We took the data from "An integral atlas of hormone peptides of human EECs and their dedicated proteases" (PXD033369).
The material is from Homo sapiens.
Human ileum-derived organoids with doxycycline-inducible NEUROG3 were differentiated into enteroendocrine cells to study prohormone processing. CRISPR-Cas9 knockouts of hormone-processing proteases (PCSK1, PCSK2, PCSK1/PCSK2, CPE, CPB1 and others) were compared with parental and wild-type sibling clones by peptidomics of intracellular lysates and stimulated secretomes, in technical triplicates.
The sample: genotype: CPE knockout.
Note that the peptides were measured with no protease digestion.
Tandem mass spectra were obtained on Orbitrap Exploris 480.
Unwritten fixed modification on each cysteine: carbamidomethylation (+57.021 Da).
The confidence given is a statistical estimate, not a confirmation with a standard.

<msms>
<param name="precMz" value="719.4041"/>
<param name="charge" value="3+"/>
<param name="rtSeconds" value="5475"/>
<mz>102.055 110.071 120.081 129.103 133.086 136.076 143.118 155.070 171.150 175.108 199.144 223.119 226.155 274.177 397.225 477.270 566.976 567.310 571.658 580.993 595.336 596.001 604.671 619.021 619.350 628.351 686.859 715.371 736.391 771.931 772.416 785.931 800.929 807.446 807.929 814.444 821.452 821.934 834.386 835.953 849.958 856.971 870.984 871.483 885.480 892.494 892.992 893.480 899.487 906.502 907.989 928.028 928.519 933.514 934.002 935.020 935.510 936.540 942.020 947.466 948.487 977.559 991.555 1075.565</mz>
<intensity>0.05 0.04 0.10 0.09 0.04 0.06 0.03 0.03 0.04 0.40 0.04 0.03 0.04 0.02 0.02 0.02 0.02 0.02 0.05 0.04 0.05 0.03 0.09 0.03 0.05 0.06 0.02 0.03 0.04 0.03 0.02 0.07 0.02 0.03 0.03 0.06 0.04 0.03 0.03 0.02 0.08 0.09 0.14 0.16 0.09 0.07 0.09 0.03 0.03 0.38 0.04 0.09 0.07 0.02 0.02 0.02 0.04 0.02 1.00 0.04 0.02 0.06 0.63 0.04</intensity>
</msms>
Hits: {"[Gln->pyro-Glu]-QQATEHRLKPWLVGLAAVVG": "99%"}
Modified residues: cyclisation to pyroglutamate on the N-terminus; Formula: C99H158N28O26; Calculated mass: 2155.1902 Da; Mass error: +0.1 ppm; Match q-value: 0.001; From protein: Small integral membrane protein 24 (SMIM24, O75264); Measured neutral mass: 2155.190 Da; Stretches of unproven order: Q1-R7, P10-L12, V19-G20
Assigned peaks:
y2 +VG 175.108
y3 +V 274.177
b7 834.386
b8 +L 947.466
b9 +K 1075.565
b12++ +PWL 736.391
b13++ +V 785.931
b14++ +G 814.444
b15++ +L 870.984
b16++ +A 906.502
b17++ +A 942.020
b18++ +V 991.555
b17-NH3++ 933.514
VV-CO internal 171.150
VV internal 199.144
KP internal 226.155
PWL internal 397.225
immonium E 102.055
immonium H 110.071
b15++ iso1 871.483